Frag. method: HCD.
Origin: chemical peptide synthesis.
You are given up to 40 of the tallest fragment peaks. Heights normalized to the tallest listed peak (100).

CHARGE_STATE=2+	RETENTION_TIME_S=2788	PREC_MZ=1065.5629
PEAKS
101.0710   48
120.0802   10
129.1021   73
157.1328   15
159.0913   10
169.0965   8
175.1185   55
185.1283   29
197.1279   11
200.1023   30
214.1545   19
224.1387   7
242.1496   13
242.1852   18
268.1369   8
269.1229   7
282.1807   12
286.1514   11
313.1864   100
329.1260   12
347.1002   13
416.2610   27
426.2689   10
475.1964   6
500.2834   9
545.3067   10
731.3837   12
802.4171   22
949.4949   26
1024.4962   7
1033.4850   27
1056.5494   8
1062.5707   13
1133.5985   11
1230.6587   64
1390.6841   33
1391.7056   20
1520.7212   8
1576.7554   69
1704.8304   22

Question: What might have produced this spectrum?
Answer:
* IAQLKGEC[Carbamidomethyl]PALFAWEIQR: confident

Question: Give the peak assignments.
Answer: y1 = 175.1185, y3 = 416.2610, y4 = 545.3067, y5 = 731.3837, y6 = 802.4171, y7 = 949.4949, y8 = 1062.5707, y9 = 1133.5985, y10 = 1230.6587, y11 = 1390.6841, y13 = 1576.7554, y14 = 1704.8304, b2 = 185.1283, b3 = 313.1864, b4 = 426.2689, y2-17 = 286.1514, a2 = 157.1328, parent-18(2+) = 1056.5494, int PA = 169.0965, int AQ = 200.1023, int QL-28 = 214.1545, int QL = 242.1496, int LK = 242.1852, int PAL = 282.1807, int C[Carbamidomethyl]PA = 329.1260, int GEC[Carbamidomethyl] = 347.1002, int KGEC[Carbamidomethyl] = 475.1964, int PALFA = 500.2834, imm. Q = 101.0710, imm. F = 120.0802, imm. W = 159.0913

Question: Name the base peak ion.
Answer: The peak at m/z 313.1864 belongs to b3, i.e. the first 3 residues (IAQ), charge 1+.

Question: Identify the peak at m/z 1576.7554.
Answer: Peak m/z 1576.7554 -> y13: the last 13 residues (GECPALFAWEIQR), charge 1+.

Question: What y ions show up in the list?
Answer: y1, y3, y4, y5, y6, y7, y8, y9, y10, y11, y13 and y14.